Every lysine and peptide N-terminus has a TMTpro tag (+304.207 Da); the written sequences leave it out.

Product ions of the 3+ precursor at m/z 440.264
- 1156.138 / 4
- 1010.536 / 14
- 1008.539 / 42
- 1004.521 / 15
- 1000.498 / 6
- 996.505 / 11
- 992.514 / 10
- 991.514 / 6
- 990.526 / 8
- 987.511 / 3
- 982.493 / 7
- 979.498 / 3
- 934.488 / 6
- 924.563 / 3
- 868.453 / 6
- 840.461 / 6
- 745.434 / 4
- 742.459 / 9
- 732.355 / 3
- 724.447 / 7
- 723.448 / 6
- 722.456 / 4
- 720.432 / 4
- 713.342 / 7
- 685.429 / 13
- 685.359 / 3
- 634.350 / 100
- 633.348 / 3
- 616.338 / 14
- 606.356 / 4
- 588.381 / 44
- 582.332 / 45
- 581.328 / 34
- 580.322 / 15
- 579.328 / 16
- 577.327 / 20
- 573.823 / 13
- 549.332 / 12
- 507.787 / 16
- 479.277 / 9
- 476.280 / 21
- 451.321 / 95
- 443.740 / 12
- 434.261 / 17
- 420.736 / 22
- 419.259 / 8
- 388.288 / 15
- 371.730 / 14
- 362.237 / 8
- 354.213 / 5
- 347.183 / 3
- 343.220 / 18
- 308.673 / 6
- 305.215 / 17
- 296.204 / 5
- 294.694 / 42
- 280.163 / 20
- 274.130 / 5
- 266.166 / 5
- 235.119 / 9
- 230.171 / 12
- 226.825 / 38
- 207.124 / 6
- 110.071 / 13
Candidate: GGGTGPHK (0.99)
Mods: only the fixed ones
Elemental formula: C45[13C]14H97N13[15N]4O16
Monoisotopic mass: 1317.7650 Da
Share of listed intensity explained: 51%
Precursor neutral mass: 1317.770 Da
Order not fixed by the main ion series: none
Interpreted peaks: Imm-H at 110.071, int. PH-CO at 207.124, int. PH at 235.119, y2^2+ at 294.694, tag ion at 305.215, y3^2+ at 343.220, b1 at 362.237, y4^2+ at 371.730, b2 at 419.259, parent-H2O^3+ at 434.261, y1 at 451.321, b3 at 476.280, y7^2+ at 479.277, a4 at 549.332, b4 at 577.327, y2 at 588.381, a5 at 606.356, b5-H2O at 616.338, b5 at 634.350, y3 at 685.429, y4-H2O at 724.447, y4 at 742.459

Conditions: Proteolytic enzyme: trypsin. Instrument | Orbitrap Fusion Lumos.